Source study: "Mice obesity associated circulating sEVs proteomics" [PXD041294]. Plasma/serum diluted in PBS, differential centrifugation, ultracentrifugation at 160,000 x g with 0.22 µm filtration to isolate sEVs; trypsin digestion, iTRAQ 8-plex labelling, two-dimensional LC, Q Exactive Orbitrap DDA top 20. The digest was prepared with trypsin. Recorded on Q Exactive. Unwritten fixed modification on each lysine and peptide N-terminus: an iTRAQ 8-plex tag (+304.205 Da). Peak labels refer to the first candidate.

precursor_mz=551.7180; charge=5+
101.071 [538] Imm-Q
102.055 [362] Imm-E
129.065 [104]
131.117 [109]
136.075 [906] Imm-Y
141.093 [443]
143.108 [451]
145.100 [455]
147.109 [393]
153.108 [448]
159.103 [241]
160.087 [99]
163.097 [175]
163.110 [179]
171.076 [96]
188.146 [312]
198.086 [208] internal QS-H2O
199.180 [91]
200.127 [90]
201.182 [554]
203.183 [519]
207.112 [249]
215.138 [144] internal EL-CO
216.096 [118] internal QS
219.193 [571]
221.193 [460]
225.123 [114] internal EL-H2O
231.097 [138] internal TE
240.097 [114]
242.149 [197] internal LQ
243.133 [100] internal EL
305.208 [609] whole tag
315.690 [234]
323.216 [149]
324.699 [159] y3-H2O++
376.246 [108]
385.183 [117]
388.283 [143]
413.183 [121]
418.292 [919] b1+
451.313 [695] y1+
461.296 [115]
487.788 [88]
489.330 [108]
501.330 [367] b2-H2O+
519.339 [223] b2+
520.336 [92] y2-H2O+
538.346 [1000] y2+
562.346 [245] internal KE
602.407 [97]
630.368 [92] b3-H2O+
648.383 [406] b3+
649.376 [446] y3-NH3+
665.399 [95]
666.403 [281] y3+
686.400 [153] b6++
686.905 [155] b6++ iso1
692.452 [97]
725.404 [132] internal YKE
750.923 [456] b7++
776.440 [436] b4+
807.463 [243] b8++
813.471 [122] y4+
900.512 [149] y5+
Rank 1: LTEQYKELLQSFQSK
How sure: 99%
Formula: C104[13C]21H204N29[15N]3O36 | Calculated monoisotopic mass: 2753.5732 Da | Precursor mass error: -7.1 ppm | Intensity explained: 57% | Backbone bonds with an ion: 12 of 14 | Observed mass: 2753.554 Da | Order taken from the database: Y5-K6, L9-Q10